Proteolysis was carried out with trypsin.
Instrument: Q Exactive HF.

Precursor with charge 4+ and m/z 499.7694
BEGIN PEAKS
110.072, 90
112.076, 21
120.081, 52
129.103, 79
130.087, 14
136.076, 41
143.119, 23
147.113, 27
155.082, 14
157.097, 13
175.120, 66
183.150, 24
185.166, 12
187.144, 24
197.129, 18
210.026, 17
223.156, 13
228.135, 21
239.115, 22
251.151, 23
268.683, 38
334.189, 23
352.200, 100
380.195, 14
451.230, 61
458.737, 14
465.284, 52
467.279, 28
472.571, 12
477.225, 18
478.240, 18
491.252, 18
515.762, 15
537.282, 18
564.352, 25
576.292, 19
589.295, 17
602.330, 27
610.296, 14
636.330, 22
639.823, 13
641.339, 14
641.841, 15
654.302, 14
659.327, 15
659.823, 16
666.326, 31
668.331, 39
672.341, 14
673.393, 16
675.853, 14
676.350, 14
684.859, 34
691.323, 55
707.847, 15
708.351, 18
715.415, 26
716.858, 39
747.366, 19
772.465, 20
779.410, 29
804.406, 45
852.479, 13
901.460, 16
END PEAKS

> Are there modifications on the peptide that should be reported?
Yes, the peptide bears oxidation on M15.

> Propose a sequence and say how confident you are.
ITHLVPGTFNHLESM[Oxidation]KR [secure]

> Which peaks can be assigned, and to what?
{"y(1)+": 175.12, "y(4)+": 537.28, "y(5)+": 666.33, "y(6)+": 779.41, "y(7)++": 458.74, "y(8)++": 515.76, "y(9)++": 589.30, "y(10)++": 639.82, "y(11)++": 668.33, "y(12)++": 716.86, "y(12)+++": 478.24, "b(3)+": 352.20, "b(4)+": 465.28, "b(5)+": 564.35, "y(5)-CH4SO+": 602.33, "y(6)-CH4SO+": 715.42, "y(11)-CH4SO++": 636.33, "y(11)-H2O++": 659.33, "y(11)-NH3++": 659.82, "y(12)-CH4SO++": 684.86, "y(12)-H2O++": 707.85, "b(2)-H2O+": 197.13, "b(3)-H2O+": 334.19, "a(2)+": 187.14, "internal-PG": 155.08, "internal-HL-CO": 223.16, "internal-TH": 239.12, "internal-HL": 251.15, "internal-HLE": 380.20, "internal-PGTFNH": 654.30, "imm(H)": 110.07, "imm(F)": 120.08, "y(12)-H2O++ iso1": 708.35}

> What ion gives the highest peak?
m/z 352.200, ion b(3)+, the first 3 residues (ITH), charge 1+.

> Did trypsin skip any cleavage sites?
Cleavage was missed after K16, for a total of 1.

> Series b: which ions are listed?
b3, b4 and b5.

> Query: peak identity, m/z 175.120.
The peak at m/z 175.120 is assigned to y(1)+, which represents the last residue (R), charge 1+.